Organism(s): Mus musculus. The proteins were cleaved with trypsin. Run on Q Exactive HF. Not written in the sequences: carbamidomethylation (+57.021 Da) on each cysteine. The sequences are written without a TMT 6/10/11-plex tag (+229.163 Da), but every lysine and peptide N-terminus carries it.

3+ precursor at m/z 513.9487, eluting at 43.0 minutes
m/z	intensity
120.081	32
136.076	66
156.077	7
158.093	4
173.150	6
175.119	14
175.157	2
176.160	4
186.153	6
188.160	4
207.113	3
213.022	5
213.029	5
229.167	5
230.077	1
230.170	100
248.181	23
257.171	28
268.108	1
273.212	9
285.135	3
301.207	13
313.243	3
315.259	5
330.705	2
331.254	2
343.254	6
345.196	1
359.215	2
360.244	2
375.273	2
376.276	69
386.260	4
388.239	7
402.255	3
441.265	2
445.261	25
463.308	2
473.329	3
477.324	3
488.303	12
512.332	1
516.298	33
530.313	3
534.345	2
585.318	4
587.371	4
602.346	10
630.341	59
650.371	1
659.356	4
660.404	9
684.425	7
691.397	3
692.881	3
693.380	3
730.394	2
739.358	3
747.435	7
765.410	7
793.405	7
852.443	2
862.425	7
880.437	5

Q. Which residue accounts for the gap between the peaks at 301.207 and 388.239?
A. A residue mass of 87.032, that of serine (S), matches the observed gap of 87.032.

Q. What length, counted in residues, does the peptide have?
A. 10 residues.

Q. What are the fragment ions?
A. 376.28 y1; 257.17 y2++; 660.40 y3; 330.71 y3++; 747.44 y4; 301.21 b1; 388.24 b2; 445.26 b3; 516.30 b4; 630.34 b5; 793.41 b6; 880.44 b7; 862.43 b7-H2O; 273.21 a1; 360.24 a2; 488.30 a4; 602.35 a5; 765.41 a6; 852.44 a7; 285.14 internal FH; 120.08 immonium F; 136.08 immonium Y; 230.17 whole tag

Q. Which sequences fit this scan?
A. ASGANYSFHK
Probability: 99%

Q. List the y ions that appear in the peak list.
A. y1, y2, y3 and y4.

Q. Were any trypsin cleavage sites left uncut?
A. None present.